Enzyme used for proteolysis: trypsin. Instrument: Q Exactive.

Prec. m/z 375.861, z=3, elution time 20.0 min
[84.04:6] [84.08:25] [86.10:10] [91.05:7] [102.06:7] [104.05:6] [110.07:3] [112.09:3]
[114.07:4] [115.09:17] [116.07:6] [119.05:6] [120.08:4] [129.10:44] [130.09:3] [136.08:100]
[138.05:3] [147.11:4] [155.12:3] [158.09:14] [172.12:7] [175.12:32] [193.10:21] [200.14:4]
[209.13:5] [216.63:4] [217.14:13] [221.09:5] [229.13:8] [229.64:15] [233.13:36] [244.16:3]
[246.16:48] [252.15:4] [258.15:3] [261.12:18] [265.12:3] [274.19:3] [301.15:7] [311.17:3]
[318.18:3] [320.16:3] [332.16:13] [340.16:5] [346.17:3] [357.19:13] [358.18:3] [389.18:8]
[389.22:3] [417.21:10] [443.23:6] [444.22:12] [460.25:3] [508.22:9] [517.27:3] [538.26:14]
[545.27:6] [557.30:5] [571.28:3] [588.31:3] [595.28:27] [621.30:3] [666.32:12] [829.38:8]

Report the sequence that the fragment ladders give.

Converting the precursor at m/z 375.861 (3+) to neutral mass gives 1124.561 Da.

y series (read from the C-terminus; start 19.018, water plus a proton):
y1 175.12: +156.10 = R
y2 246.16: +71.04 = A
y4 538.26: +292.10 = tentatively E + Y, order unknown
y5 595.28: +57.02 = G
y6 666.32: +71.04 = A
y7 829.38: +163.06 = Y
The last y ion falls 296.19 short of MH+, which corresponds to an unread stretch

The b ions, taken from the N-terminus, build up from a proton (1.007):
b2 200.14: +199.13 = tentatively A + K, order unknown
b4 460.25: +260.11 = tentatively L/I + M(+15.99), or P + Y, order unknown
b? 588.31: +128.06 = tentatively Q, or A + G, order unknown

Given the precursor mass, the b ion at 200.14 and the y ion at 829.38 break bonds that are 97.06 apart: P

That gives [199.13]PYAG[292.10]AR; these steps do not settle the rest.

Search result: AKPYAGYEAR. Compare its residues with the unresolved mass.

- AK: calculated 199.132, observed 199.13
- YE: calculated 292.106, observed 292.10
The peptide's calculated mass is 1124.561 Da.

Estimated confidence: 0.98
Peak labels: y1 +R (175.12), y2 +A (246.16), y4 +YE (538.26), y5 +G (595.28), y6 +A (666.32), y7 +Y (829.38), b2 +AK (200.14), b4 +PY (460.25), b6 +AG (588.31), y1-NH3 (158.09), y2-NH3 (229.13), y3-H2O (357.19), y3-NH3 (358.18), y4-NH3²⁺ (261.12), b4-NH3 (443.23), b6-NH3 (571.28), internal GY-CO (193.10), internal GY (221.09), internal PYA (332.16), internal PYAG (389.18), internal KPY (389.22), immonium E-H2O (84.04), immonium K-NH3 (84.08), immonium E (102.06), immonium R-NH3 (112.09), immonium Y (136.08)